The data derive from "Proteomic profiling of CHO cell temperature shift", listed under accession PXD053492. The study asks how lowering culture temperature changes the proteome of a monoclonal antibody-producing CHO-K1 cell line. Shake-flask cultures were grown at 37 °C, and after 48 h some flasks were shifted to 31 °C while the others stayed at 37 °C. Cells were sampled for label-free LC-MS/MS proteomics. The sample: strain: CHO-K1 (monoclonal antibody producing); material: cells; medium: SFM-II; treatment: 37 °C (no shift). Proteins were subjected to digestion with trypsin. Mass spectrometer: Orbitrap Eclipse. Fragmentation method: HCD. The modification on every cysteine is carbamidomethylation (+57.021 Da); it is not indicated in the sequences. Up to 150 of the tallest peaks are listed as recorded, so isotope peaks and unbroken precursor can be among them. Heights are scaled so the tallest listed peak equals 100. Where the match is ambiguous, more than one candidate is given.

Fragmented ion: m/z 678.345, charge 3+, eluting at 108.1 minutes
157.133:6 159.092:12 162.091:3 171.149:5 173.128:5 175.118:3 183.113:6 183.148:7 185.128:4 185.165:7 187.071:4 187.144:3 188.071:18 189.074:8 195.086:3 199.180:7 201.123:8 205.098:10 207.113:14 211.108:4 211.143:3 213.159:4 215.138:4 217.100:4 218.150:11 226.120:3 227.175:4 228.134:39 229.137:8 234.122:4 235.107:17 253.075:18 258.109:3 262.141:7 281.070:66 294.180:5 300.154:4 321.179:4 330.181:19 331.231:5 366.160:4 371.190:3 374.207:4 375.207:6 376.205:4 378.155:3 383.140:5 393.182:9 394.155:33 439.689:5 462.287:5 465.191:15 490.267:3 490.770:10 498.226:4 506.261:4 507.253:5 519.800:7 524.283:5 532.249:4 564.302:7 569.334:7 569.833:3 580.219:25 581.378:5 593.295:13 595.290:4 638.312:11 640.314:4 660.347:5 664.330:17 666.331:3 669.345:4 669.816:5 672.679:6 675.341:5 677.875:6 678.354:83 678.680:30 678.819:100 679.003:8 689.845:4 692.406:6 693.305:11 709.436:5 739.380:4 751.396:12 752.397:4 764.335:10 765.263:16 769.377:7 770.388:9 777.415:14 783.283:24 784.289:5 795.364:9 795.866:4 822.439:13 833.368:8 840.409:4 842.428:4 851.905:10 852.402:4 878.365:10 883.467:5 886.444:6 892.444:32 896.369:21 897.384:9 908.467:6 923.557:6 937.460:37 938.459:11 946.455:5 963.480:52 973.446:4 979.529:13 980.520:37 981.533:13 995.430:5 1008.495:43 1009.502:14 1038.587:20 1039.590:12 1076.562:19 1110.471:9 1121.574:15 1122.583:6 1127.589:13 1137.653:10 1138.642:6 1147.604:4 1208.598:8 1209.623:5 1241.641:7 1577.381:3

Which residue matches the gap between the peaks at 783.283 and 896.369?
The residue matching the gap of 113.086 is leucine or isoleucine (L/I), residue mass 113.084.

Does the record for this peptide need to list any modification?
The answer is no.

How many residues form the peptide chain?
The peptide has 19 residues.

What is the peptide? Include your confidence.
  HGDDVDGSLVDTLQHLIAK	99%

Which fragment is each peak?
| m/z | ion |
|---|---|
| 195.086 | b2 |
| 201.123 | y2-NH3 |
| 218.150 | y2 |
| 331.231 | y3 |
| 383.140 | b8-H2O^2 |
| 439.689 | b9-H2O^2 |
| 462.287 | y8^2 |
| 498.226 | b10^2 |
| 519.800 | y9^2 |
| 569.334 | y10^2 |
| 569.833 | y10^2+i |
| 581.378 | y5 |
| 672.679 | precursor-NH3^3 |
| 692.406 | y6-NH3 |
| 709.436 | y6 |
| 783.283 | b8 |
| 784.289 | b8+i |
| 795.364 | b15^2 |
| 795.866 | b15^2+i |
| 851.905 | b16^2 |
| 852.402 | b16^2+i |
| 878.365 | b9-H2O |
| 896.369 | b9 |
| 923.557 | y8 |
| 995.430 | b10 |
| 1038.587 | y9 |
| 1039.590 | y9+i |
| 1110.471 | b11 |
| 1137.653 | y10 |

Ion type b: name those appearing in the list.
b2, b8, b9, b10, b11, b15 and b16.

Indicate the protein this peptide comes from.
Nesprin-2 (Syne2, A0A9J7G3Y9), residues 753 to 771; the same sequence is also encoded elsewhere (other genes: 2).

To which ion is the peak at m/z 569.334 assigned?
That's y10^2 at m/z 569.334, in other words the last 10 residues (VDTLQHLIAK), charge 2+.

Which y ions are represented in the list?
y2, y3, y5, y6, y8, y9 and y10.